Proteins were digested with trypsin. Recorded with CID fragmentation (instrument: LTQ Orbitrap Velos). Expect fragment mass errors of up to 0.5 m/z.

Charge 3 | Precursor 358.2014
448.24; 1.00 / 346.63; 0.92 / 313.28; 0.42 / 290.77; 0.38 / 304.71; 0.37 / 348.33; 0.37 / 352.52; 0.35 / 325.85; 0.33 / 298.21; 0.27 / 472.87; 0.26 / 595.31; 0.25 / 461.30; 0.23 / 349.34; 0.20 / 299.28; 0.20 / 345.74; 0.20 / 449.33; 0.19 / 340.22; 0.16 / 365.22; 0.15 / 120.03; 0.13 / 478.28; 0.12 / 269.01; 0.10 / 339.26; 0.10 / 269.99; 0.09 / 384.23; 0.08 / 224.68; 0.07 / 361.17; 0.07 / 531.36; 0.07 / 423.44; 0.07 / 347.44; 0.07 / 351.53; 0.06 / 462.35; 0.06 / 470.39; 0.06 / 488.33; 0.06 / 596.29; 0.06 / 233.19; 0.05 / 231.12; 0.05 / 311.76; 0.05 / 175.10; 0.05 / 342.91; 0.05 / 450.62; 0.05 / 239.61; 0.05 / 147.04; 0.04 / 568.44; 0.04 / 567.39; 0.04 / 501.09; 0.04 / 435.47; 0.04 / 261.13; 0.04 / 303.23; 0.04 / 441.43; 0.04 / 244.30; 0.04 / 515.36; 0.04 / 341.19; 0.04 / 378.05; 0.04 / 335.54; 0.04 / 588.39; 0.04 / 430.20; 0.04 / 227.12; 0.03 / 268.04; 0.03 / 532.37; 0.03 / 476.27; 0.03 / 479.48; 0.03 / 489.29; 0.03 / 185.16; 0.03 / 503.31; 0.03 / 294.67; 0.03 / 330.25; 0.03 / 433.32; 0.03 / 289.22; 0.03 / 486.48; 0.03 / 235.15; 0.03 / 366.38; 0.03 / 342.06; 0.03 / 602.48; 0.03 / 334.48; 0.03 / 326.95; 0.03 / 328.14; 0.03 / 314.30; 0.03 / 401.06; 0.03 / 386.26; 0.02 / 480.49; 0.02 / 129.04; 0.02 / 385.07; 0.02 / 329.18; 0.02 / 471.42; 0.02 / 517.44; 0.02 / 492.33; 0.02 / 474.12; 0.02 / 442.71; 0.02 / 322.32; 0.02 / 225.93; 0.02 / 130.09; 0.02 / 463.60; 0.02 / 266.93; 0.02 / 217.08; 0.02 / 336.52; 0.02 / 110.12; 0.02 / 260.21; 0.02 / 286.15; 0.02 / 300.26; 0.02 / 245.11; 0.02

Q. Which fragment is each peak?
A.
m/z 175.10: y(1)
m/z 361.17: y(3)
m/z 448.24: y(4)
m/z 595.31: y(5)
m/z 298.21: y(5)^2
m/z 472.87: y(8)^2
m/z 365.22: b(3)
m/z 478.28: b(4)
m/z 313.28: b(5)^2
m/z 345.74: y(6)-H2O^2
m/z 352.52: precursor-H2O^3
m/z 110.12: immonium H
m/z 120.03: immonium F
m/z 366.38: b(3) M+1
m/z 449.33: y(4) M+1
m/z 596.29: y(5) M+1

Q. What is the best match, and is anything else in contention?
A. KVHIFSGER
How sure: 0.99

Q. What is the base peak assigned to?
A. For m/z 448.24, the assignment is y(4): the last 4 residues (SGER), charge 1+.

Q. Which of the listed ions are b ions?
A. b3, b4 and b5.